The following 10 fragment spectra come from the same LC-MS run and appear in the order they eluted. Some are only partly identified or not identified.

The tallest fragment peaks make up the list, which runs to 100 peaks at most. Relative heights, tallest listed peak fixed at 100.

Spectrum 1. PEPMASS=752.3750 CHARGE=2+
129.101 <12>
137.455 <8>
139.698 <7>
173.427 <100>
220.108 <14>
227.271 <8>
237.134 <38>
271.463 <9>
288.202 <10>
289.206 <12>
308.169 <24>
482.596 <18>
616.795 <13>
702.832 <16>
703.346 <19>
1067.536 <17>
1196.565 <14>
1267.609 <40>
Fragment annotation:
129.101	y1-H2O
237.134	b2
308.169	b3
702.832	y13 2+
1067.536	y10
1196.565	y11
1267.609	y12
Possible peptides: {"VHAEDGDVTTGFKK": 0.90}

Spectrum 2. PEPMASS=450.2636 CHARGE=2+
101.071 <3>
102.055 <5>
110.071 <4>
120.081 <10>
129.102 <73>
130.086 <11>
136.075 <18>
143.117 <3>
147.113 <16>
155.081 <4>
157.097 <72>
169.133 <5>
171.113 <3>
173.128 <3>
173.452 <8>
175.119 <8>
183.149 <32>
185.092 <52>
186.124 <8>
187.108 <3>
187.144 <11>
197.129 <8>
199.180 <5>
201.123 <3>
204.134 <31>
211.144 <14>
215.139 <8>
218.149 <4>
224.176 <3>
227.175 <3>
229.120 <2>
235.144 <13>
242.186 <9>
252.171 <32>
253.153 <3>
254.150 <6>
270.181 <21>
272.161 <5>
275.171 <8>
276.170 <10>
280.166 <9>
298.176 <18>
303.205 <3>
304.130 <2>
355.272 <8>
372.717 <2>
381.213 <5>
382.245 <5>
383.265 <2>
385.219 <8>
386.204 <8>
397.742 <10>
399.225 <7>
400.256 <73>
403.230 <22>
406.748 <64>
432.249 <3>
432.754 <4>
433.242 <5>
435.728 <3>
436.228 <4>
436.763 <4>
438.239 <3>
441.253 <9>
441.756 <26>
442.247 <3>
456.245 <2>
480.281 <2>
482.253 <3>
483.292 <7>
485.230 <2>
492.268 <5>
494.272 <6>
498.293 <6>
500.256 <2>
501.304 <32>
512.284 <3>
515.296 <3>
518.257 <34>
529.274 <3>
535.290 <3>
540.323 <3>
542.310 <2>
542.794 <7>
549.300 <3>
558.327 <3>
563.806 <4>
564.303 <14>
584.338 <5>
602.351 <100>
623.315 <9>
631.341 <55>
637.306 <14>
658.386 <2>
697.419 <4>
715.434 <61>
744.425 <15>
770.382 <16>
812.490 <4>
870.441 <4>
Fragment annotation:
129.102	y1-H2O
130.086	y1-NH3
147.113	y1
157.097	a2
169.133	int PV-CO
183.149	int PI-CO
185.092	b2
186.124	y2-H2O
187.108	y2-NH3
187.144	int IT-CO
197.129	int PV
204.134	y2
211.144	int PI
215.139	int IT
254.150	int PVG
270.181	a3
280.166	b3-H2O
298.176	b3
303.205	y3
381.213	b4-H2O
382.245	y4-H2O
397.742	y8-H2O 2+
399.225	b4
400.256	y4
406.748	y8 2+
483.292	y5-H2O
501.304	y5
584.338	y6-H2O
602.351	y6
697.419	y7-H2O
715.434	y7
812.490	y8
Possible peptides: {"SPITTPVGK": 0.99}

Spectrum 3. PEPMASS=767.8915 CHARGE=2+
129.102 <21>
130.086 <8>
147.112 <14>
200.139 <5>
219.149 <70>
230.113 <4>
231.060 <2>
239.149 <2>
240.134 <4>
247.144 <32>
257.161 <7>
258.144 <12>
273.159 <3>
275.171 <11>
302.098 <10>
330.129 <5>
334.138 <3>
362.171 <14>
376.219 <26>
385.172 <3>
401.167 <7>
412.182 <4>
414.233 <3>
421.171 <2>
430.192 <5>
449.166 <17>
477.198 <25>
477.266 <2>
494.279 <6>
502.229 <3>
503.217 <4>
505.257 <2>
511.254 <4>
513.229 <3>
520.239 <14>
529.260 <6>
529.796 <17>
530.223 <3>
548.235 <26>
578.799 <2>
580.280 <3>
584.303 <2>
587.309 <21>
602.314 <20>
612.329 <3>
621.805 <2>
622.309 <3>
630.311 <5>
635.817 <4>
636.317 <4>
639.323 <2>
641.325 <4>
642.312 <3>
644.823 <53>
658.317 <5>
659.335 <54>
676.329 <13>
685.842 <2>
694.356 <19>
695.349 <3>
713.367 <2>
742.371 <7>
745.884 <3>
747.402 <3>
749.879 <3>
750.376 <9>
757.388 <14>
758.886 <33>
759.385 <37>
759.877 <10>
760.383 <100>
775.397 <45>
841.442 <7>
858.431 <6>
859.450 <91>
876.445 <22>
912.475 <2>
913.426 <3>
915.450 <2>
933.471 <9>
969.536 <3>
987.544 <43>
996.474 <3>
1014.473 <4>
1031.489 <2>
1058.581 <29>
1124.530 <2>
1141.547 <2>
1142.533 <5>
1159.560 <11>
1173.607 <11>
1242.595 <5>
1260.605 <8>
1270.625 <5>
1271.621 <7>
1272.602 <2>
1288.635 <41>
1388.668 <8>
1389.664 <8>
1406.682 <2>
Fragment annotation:
129.102	y1-H2O
130.086	y1-NH3
147.112	y1
200.139	int AK
219.149	a2
230.113	int TQ
231.060	int DD
247.144	b2
257.161	y2-H2O
258.144	y2-NH3
275.171	y2
302.098	int DDA
330.129	int VDD
362.171	b3
376.219	y3
385.172	int TGPE
401.167	int VDDA
414.233	int DAKV
430.192	int DDAK
477.198	b4
494.279	y9 2+
505.257	y4
520.239	a5
529.796	y10 2+
530.223	b5-H2O
548.235	b5
578.799	y11-NH3 2+
580.280	b11 2+
584.303	y5-H2O
587.309	y11 2+
602.314	y5
621.805	b12-H2O 2+
622.309	b12-H2O 2+ isotope
635.817	y12-H2O 2+
636.317	y12-H2O 2+ isotope
641.325	y6-H2O
642.312	y6-NH3
644.823	y12 2+
658.317	b6-H2O
659.335	y6
676.329	b6
694.356	y13 2+
742.371	y7-H2O
747.402	a7
757.388	b7-H2O
758.886	precursor-H2O 2+
759.385	precursor-H2O 2+ isotope
760.383	y7
775.397	b7
841.442	y8-H2O
858.431	b8-H2O
859.450	y8
876.445	b8
915.450	b9-H2O
933.471	b9
969.536	y9-H2O
987.544	y9
1058.581	y10
1141.547	b11-H2O
1142.533	b11-NH3
1159.560	b11
1173.607	y11
1242.595	b12-H2O
1260.605	b12
1270.625	y12-H2O
1271.621	y12-NH3
1288.635	y12
1388.668	b13
1389.664	b13 isotope
Possible peptides: {"FVDDAKVTGPETQK": 0.99}

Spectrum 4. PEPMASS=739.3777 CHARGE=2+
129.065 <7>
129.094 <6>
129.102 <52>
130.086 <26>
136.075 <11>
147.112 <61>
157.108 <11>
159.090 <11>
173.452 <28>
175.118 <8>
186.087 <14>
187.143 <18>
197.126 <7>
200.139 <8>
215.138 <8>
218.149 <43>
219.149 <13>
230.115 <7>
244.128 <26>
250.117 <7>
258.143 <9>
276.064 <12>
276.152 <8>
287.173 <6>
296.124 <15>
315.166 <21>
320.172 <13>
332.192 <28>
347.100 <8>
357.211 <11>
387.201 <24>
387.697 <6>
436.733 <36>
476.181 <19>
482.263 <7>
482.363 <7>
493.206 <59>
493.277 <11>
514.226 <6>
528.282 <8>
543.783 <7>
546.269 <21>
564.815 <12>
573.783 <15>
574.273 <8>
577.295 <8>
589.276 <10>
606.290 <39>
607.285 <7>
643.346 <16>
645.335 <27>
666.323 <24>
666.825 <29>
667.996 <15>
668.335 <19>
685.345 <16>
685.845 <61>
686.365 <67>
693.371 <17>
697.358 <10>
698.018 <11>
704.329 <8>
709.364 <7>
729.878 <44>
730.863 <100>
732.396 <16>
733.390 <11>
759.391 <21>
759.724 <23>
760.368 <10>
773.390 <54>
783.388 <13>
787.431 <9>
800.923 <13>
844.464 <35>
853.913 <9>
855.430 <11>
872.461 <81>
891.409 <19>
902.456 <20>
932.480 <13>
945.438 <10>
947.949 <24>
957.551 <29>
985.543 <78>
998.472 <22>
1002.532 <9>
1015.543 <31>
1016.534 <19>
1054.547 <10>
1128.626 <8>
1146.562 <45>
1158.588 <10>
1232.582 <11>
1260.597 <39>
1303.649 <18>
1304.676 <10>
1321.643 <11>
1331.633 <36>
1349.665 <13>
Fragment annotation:
129.102	y1-H2O
130.086	y1-NH3
136.075	Y immonium
147.112	y1
186.087	int NA
200.139	y2-H2O
218.149	y2
276.064	int C[+58.0055]N
315.166	y3-NH3
320.172	b2
332.192	y3
347.100	int C[+58.0055]NA
387.201	b6 2+
436.733	b7 2+
476.181	y4-NH3
493.206	y4
493.277	b8 2+
546.269	b4
573.783	b9 2+
606.290	y5
645.335	b5
666.323	b11 2+
666.825	b11 2+ isotope
730.863	precursor-NH3 2+
773.390	b6
844.464	a7
855.430	b7-NH3
872.461	b7
932.480	y8
957.551	a8
985.543	b8
1146.562	b9
1158.588	y10
1260.597	b10
1303.649	y11-H2O
1321.643	y11
1331.633	b11
Possible peptides: {"RYPEVQVIC[+58.0055]NAK": 0.90}

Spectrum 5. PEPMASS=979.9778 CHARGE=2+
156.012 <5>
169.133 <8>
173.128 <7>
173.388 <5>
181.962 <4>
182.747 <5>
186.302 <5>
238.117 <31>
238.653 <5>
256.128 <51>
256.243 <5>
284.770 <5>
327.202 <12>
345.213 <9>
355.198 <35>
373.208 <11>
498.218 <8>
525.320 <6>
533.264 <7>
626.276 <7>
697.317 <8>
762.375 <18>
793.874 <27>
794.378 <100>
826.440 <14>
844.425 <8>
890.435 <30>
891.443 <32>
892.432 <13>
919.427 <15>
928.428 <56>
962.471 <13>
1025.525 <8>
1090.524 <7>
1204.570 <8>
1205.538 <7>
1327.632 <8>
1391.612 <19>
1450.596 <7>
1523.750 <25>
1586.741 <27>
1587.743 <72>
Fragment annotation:
256.128	b3-H2O
345.213	a4
355.198	b4-H2O
373.208	b4
498.218	int PVGED
533.264	y4
626.276	int PVGEDQ
793.874	y14 2+
826.440	y7-CH4SO
890.435	y7
891.443	y7 isotope
1586.741	y14
Possible peptides: {"ATTVPVGEDQAPM[+15.9949]IEQTR": 0.60, "none of these": 0.40}

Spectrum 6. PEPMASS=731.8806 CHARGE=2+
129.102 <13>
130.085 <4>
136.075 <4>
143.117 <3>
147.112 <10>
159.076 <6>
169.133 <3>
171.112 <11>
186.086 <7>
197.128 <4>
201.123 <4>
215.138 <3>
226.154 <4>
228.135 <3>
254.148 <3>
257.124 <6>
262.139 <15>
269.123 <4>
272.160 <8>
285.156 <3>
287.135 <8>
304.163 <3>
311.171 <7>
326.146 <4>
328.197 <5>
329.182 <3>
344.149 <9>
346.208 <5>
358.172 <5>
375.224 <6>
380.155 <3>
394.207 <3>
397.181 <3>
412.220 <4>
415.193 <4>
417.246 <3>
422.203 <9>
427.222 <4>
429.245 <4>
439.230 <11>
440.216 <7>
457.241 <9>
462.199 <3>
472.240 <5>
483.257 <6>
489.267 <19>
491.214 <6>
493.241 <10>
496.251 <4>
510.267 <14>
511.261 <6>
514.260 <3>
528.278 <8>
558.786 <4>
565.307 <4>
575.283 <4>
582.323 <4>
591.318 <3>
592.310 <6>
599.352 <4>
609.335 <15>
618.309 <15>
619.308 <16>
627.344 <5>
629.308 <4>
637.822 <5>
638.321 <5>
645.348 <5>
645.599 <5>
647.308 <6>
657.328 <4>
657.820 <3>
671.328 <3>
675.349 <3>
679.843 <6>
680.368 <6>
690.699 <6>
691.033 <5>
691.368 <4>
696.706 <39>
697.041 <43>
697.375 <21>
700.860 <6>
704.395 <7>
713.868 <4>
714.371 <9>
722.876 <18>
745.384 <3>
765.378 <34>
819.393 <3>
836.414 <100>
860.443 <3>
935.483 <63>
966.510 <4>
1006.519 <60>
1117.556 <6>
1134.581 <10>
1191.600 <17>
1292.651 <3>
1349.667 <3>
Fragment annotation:
129.102	y1-H2O
130.085	y1-NH3
143.117	a2
147.112	y1
159.076	int GT
171.112	b2
186.086	int GQ
228.135	int NI
254.148	b3-H2O
257.124	int GQA
262.139	y2
269.123	int TGQ-H2O
272.160	b3
287.135	int TGQ
311.171	b4-H2O
329.182	b4
358.172	int TGQA
375.224	y3
429.245	a5
439.230	b5-H2O
440.216	b5-NH3
457.241	b5
462.199	int AFEN
472.240	y4-NH3
489.267	y4
510.267	b6-H2O
528.278	b6
558.786	y10-H2O 2+
599.352	a7
609.335	b7-H2O
618.309	y5
627.344	b7
637.822	y12-H2O 2+
638.321	y12-NH3 2+
680.368	b8-H2O
722.876	precursor-H2O 2+
765.378	y6
819.393	y7-NH3
836.414	y7
935.483	y8
1006.519	y9
1117.556	y10-NH3
1134.581	y10
1191.600	y11
1292.651	y12
1349.667	y13
Possible peptides: {"LGTGQAVAFENIDK": 0.99}

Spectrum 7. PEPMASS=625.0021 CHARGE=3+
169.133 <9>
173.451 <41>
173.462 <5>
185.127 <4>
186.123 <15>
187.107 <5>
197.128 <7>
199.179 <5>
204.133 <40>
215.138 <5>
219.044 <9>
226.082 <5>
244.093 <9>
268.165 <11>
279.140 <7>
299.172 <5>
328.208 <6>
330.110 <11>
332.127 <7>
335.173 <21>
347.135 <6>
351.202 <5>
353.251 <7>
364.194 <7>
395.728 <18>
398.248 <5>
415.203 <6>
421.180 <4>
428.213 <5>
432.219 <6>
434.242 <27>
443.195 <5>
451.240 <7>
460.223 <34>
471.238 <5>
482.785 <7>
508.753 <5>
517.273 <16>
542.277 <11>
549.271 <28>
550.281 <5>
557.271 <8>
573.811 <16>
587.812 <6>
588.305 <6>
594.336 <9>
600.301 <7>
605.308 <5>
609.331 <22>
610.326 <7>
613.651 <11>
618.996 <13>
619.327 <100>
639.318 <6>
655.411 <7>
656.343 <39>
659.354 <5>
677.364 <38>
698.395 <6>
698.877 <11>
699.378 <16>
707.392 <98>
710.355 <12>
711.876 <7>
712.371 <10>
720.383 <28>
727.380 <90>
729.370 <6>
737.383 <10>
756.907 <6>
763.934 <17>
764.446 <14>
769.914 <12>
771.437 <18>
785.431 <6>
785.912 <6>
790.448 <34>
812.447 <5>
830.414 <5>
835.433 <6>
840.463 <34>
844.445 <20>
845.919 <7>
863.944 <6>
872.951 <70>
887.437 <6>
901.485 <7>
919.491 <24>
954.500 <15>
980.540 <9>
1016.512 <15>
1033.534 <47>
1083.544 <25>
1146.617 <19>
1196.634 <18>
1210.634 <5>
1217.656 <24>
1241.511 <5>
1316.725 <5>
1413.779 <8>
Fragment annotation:
169.133	int PV-CO
185.127	int AL
186.123	b2
187.107	y2-NH3
197.128	int PV
204.133	y2
219.044	int GC[+58.0055]
226.082	int NE-H2O
244.093	int NE
268.165	int PVA
279.140	b5 2+
299.172	int ALN
330.110	b3-NH3
332.127	int GC[+58.0055]L
335.173	y3
347.135	b3
364.194	b7 2+
395.728	y7 2+
428.213	int ALNE
434.242	y4
443.195	b4-NH3
451.240	y8-H2O 2+
460.223	b4
508.753	y9-NH3 2+
517.273	y9 2+
542.277	b10 2+
549.271	y5
557.271	b5
573.811	y10 2+
609.331	y11 2+
618.996	precursor-H2O 3+
619.327	precursor-NH3 3+
639.318	b6-NH3
656.343	b6
659.354	y6-H2O
677.364	y6
698.395	y13-H2O 2+
698.877	y13-NH3 2+
699.378	y13-NH3 2+ isotope
707.392	y13 2+
710.355	b7-NH3
711.876	b13-NH3 2+
720.383	b13 2+
727.380	b7
763.934	y14 2+
769.914	b14 2+
790.448	y7
835.433	b15 2+
840.463	b8
844.445	y15 2+
863.944	b16 2+
872.951	y16 2+
901.485	y8-H2O
919.491	y8
954.500	b9
1016.512	y9-NH3
1033.534	y9
1083.544	b10
1146.617	y10
1196.634	b11
1217.656	y11
1316.725	y12
1413.779	y13
Possible peptides: {"KGC[+58.0055]LPVALNELKDVMGK": 0.90}

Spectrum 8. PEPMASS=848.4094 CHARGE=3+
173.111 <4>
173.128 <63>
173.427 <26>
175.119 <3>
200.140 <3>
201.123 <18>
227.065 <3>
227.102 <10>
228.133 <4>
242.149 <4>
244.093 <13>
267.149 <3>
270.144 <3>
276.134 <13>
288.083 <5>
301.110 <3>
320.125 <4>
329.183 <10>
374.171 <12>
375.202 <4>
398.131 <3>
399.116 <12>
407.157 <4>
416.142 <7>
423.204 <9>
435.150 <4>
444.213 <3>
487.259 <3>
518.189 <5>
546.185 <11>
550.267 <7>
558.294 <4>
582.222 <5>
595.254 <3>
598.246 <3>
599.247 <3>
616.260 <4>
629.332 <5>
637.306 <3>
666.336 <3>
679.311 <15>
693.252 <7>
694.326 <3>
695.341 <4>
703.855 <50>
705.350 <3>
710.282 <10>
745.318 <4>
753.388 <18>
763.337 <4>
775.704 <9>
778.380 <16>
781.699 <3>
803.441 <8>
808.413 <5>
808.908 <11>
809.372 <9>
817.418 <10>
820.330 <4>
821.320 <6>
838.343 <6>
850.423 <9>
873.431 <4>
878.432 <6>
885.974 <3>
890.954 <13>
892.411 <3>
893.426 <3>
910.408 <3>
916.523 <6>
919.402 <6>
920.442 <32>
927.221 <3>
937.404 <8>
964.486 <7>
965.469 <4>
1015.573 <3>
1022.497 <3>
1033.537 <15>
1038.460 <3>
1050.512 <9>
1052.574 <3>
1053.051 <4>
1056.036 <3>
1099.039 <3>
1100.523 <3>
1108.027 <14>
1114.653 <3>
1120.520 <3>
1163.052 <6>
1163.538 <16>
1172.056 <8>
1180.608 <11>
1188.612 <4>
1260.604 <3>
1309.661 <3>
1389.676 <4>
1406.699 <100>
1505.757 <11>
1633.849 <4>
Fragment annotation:
173.128	a2
200.140	int QV-CO
201.123	b2
227.102	int PE
228.133	int QV
242.149	int IQ
244.093	int QD
276.134	int FQ
288.083	int DGD
320.125	int GDF
329.183	b3
374.171	int PEF
375.202	int FQV
416.142	int QDGD
423.204	int FFQ
435.150	int DGDF
444.213	b4
487.259	int PEFL
550.267	y4
558.294	int PEFLA
598.246	b6-H2O
616.260	b6
629.332	int PEFLAA
679.311	y5
695.341	y12-NH3 2+
703.855	y12 2+
745.318	b7-H2O
753.388	y13 2+
763.337	b7
778.380	y6
808.413	y14-H2O 2+
808.908	y14-NH3 2+
817.418	y14 2+
890.954	y15 2+
910.408	b8
920.442	y8
964.486	y16 2+
1033.537	y9
1038.460	b9
1050.512	y18 2+
1108.027	y19 2+
1163.052	y20-H2O 2+
1163.538	y20-NH3 2+
1172.056	y20 2+
1180.608	y10
1309.661	y11
1389.676	y12-NH3
1406.699	y12
1505.757	y13
1633.849	y14
Possible peptides: {"SIQDGDFFQVPEFLAAVENC[+58.0055]KK": 0.90}

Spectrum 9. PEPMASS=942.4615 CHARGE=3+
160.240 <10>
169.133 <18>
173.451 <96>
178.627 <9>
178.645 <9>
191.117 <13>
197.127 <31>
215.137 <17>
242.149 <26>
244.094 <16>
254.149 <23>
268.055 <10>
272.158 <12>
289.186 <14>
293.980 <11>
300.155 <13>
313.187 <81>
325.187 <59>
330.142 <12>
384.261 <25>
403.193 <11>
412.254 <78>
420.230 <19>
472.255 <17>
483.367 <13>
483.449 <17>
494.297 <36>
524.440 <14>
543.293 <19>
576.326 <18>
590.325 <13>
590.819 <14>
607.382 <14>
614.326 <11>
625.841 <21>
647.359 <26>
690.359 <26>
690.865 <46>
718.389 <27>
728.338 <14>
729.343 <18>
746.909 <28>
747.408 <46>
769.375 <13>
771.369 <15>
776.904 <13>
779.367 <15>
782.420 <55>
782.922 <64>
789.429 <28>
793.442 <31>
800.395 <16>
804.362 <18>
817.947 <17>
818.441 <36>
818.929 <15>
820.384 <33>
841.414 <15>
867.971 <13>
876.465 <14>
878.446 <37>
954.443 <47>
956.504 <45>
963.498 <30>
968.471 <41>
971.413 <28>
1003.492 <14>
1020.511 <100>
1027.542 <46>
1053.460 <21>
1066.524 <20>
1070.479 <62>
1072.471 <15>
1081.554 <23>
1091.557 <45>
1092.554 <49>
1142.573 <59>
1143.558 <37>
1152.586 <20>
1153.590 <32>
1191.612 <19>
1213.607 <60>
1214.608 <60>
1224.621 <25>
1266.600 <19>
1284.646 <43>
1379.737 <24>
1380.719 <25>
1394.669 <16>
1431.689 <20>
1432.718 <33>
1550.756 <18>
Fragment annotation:
300.155	int DAI
325.187	int PVQ
472.255	int PVQF
494.297	y4
543.293	int PVQFA
607.382	y5
614.326	int PVQFAA
728.338	b6
771.369	b13 2+
793.442	y7
878.446	y16 2+
956.504	y8
971.413	b8
1027.542	y9
1053.460	b9-NH3
1070.479	b9
1142.573	y10
1213.607	y11
1214.608	y11 isotope
1266.600	b11
1284.646	y12
1394.669	b12
Possible peptides: {"SYKDAYNEVPVQFAADAYDAIYAIK": 0.50, "SYKDAYNEVPVQFAADAYDAIYALK": 0.50}

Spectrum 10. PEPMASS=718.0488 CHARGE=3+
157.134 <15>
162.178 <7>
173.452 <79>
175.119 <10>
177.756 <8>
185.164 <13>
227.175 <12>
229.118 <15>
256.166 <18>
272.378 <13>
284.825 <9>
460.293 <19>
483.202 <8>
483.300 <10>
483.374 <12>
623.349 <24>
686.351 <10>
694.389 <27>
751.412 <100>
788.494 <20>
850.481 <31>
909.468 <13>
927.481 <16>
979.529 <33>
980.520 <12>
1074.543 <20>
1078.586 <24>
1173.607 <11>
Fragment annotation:
157.134	a2
175.119	y1
227.175	int LL
229.118	int LD
256.166	b3
460.293	y4
623.349	y5
694.389	y6
751.412	y7
850.481	y8
909.468	b9-H2O
927.481	b9
979.529	y9
1074.543	b10
1078.586	y10
1173.607	b11
Possible peptides: {"IAALLDENSFVEVGAYITAR": 0.99}

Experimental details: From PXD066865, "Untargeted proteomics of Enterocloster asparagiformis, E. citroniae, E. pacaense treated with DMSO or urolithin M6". Recorded for this sample: material: cell lysate; treatment: vehicle (DMSO); time: 4 h. Enzyme: trypsin. Note that the instrument was Orbitrap Fusion.